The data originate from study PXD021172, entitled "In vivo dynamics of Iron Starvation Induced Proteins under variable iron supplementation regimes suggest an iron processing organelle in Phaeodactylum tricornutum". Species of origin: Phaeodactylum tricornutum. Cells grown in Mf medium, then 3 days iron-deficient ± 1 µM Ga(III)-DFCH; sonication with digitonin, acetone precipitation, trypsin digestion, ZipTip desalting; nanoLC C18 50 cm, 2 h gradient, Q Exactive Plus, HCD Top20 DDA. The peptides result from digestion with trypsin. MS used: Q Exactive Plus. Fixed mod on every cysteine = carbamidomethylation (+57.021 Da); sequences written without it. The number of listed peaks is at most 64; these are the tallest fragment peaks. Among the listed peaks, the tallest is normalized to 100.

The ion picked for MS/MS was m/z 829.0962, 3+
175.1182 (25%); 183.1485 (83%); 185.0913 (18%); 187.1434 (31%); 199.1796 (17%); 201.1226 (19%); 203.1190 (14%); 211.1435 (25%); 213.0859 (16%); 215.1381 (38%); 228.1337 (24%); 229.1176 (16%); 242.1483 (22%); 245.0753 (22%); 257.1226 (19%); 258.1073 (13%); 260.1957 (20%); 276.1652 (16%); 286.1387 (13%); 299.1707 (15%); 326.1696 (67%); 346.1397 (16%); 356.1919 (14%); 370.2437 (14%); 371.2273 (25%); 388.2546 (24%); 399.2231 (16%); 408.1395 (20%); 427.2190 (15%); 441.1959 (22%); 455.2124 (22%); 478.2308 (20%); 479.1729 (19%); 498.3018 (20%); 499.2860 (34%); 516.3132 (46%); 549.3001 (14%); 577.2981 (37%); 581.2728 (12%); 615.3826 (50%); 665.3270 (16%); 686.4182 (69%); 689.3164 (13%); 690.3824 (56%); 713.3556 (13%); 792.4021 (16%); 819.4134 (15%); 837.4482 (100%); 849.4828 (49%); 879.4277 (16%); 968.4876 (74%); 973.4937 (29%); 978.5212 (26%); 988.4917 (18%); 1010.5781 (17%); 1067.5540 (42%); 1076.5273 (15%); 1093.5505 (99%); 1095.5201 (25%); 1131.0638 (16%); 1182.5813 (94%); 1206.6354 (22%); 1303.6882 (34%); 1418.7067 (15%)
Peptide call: KGYEVLFMVDPIDEYAVQQLK
Conf.: 0.99
Theoretical neutral mass: 2484.2610 Da; Share of listed intensity explained: 79%; Backbone bonds with an ion: 16 of 20; Precursor neutral mass: 2484.267 Da; Order not shown by the fragments: K1-E4, L20-K21
What each peak is:
* 837.45 = b7
* 1093.55 = y9
* 1182.58 = b10
* 183.15 = internal PI-CO
* 968.49 = b8
* 686.42 = y6
* 326.17 = internal DPI
* 690.38 = b6
* 615.38 = y5
* 849.48 = y7
* 516.31 = y4
* 1067.55 = b9
* 577.30 = b5
* 499.29 = y4-NH3
* 1303.69 = y11
* 978.52 = y8
* 211.14 = internal PI
* 371.23 = y3-NH3
* 388.25 = y3
* 228.13 = internal VQ
* 1206.64 = y10
* 455.21 = internal PIDE
* 441.20 = internal DPID
* 242.15 = internal QL
* 245.08 = internal DE
* 498.30 = y4-H2O
* 408.14 = internal DEY
* 478.23 = b4
* 260.20 = y2
* 479.17 = internal DEYA
* 257.12 = internal QQ
* 201.12 = internal EV-CO
* 185.09 = internal DP-CO
* 229.12 = internal EV
* 346.14 = internal MVD
* 213.09 = internal DP
* 1076.53 = y9-NH3
* 299.17 = internal AVQ
* 1418.71 = y12
* 549.30 = a5
* 370.24 = y3-H2O
* 356.19 = internal VQQ
* 689.32 = internal PIDEYA